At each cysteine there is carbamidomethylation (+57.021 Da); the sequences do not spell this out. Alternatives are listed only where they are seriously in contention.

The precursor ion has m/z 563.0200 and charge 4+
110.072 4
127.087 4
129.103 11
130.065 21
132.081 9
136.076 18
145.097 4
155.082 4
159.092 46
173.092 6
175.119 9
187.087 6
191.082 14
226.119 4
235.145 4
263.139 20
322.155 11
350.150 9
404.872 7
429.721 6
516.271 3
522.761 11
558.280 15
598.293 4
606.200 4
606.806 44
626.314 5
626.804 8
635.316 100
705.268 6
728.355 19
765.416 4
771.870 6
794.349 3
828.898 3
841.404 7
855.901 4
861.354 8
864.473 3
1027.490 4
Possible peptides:
- YWTAANSWGPAWGERGHFR | 0.90
Mods: none
Chemical formula: C105H137N31O26
Mass error: +7.0 ppm
Source protein: Tubulointerstitial nephritis antigen-like (TINAGL1, Q9GZM7)
Taxon: Homo sapiens
Residues whose order the peaks leave open: Y1-W2, T3-A5, G13-R15, G16-F18
Fragment annotation:
  110.072 imm H
  127.087 int. GP-CO
  136.076 imm Y
  145.097 int. TA-CO
  155.082 int. GP
  159.092 imm W
  173.092 int. TA
  175.119 y_1
  226.119 int. GPA
  322.155 a_2
  350.150 b_2
  404.872 y_10+++
  429.721 y_7++
  516.271 y_4
  522.761 y_8++
  558.280 y_9++
  598.293 y_10-NH3++
  606.806 y_10++
  626.314 y_11-H2O++
  626.804 y_11-NH3++
  635.316 y_11++
  728.355 y_12++
  771.870 y_13++
  794.349 b_7
  828.898 y_14++
  841.404 y_7-NH3
  855.901 y_15-NH3++
  1027.490 y_8-NH3

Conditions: organism=Homo sapiens. Proteins were subjected to digestion with trypsin. Ions fragmented via HCD.